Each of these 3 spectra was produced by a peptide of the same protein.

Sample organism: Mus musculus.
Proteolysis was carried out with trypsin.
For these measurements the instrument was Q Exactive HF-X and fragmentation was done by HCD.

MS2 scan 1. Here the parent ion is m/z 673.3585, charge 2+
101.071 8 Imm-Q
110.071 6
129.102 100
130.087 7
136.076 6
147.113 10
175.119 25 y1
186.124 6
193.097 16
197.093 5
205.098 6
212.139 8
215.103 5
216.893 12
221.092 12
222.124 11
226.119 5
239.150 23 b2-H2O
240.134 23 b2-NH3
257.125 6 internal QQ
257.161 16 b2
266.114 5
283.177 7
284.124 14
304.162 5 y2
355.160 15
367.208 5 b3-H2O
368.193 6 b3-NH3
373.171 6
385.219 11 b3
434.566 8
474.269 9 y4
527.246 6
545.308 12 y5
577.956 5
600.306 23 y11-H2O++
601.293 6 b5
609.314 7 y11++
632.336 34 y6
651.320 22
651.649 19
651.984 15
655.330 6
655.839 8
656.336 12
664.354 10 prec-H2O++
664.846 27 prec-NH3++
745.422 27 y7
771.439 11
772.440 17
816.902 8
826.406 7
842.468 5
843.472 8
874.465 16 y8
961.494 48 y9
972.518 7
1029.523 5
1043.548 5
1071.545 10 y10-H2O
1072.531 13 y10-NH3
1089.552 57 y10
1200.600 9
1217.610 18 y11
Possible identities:
#1 KQQSEISAAVER (0.99)

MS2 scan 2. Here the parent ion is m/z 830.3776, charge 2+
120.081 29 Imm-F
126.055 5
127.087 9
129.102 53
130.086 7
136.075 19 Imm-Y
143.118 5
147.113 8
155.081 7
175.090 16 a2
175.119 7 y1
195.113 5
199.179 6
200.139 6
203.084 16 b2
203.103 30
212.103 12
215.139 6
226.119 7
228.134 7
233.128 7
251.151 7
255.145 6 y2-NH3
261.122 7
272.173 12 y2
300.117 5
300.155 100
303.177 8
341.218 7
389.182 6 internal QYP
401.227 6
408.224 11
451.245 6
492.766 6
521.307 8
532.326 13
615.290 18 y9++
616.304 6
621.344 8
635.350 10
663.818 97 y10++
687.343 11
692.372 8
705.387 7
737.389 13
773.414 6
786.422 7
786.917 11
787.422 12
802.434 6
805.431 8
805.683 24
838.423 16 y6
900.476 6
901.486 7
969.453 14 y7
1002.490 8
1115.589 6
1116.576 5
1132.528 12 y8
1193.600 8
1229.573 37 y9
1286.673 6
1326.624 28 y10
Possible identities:
#1 AMMPPYMFQQYPR (0.99)

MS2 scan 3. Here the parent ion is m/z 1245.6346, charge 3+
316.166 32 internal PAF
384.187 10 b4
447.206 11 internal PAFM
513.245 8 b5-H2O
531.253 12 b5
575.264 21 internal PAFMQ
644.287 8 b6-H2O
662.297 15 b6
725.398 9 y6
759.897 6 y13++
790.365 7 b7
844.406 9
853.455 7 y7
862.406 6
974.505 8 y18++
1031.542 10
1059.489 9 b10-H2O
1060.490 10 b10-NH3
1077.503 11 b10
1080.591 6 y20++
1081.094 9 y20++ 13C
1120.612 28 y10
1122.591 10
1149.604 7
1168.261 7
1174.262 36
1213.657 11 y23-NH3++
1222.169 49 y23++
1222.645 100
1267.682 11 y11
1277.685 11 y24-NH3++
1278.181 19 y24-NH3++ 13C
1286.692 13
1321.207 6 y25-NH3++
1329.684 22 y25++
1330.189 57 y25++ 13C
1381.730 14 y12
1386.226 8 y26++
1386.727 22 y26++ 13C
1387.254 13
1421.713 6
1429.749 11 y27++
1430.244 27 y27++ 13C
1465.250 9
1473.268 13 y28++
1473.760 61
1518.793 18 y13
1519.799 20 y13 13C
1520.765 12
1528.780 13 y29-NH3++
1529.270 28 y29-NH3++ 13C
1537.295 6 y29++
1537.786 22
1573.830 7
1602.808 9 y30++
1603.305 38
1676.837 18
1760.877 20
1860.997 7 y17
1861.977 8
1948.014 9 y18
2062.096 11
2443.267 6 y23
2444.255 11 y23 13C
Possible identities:
#1 SQPAFMQSSLSQPSVVLSGTAIHNFPAVQHQELAK (0.99)

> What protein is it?
Protein PRRC2C (Prrc2c, Q3TLH4).